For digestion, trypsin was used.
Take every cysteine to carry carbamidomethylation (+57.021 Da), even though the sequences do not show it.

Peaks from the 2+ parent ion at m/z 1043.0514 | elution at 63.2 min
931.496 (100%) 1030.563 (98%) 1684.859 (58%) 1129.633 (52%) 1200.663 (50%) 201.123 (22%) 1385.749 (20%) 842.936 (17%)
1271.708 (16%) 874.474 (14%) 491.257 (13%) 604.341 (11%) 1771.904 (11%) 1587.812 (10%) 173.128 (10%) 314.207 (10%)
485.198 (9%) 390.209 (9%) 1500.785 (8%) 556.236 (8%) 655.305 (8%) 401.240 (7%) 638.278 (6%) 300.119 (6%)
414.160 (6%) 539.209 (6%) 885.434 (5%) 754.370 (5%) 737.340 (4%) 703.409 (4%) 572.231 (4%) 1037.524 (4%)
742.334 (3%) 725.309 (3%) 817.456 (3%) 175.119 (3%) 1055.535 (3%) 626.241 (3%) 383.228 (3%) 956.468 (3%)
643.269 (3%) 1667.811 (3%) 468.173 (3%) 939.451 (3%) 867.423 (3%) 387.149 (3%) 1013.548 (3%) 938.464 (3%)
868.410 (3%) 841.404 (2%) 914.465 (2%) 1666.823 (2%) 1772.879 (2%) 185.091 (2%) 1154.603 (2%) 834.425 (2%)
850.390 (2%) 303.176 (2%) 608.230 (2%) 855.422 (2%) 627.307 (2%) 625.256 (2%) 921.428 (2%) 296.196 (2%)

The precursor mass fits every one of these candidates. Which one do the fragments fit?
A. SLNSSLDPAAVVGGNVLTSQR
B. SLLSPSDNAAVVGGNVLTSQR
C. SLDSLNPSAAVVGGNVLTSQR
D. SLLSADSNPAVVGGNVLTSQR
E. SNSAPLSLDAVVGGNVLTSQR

Option B.

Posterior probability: 0.99
Interpreted peaks: 175.12 is y1 +R, 303.18 is y2 +Q, 390.21 is y3 +S, 491.26 is y4 +T, 604.34 is y5 +L, 703.41 is y6 +V, 817.46 is y7 +N, 874.47 is y8 +G, 931.50 is y9 +G, 1030.56 is y10 +V, 1129.63 is y11 +V, 1200.66 is y12 +A, 1271.71 is y13 +A, 1385.75 is y14 +N, 1500.79 is y15 +D, 1587.81 is y16 +S, 1684.86 is y17 +P, 842.94 is y17++, 1771.90 is y18 +S, 201.12 is b2 +SL, 314.21 is b3 +L, 401.24 is b4 +S, 885.43 is b9, 956.47 is b10 +A, 1055.54 is b11 +V, 1154.60 is b12 +V, 914.47 is y9-NH3, 834.43 is y17-NH3++, 296.20 is b3-H2O, 383.23 is b4-H2O, 867.42 is b9-H2O, 868.41 is b9-NH3, 938.46 is b10-H2O, 1037.52 is b11-H2O, 173.13 is a2, 185.09 is int(SP), 300.12 is int(PSD), 387.15 is int(SPSD), 414.16 is int(PSDN), 485.20 is int(PSDNA), 556.24 is int(PSDNAA)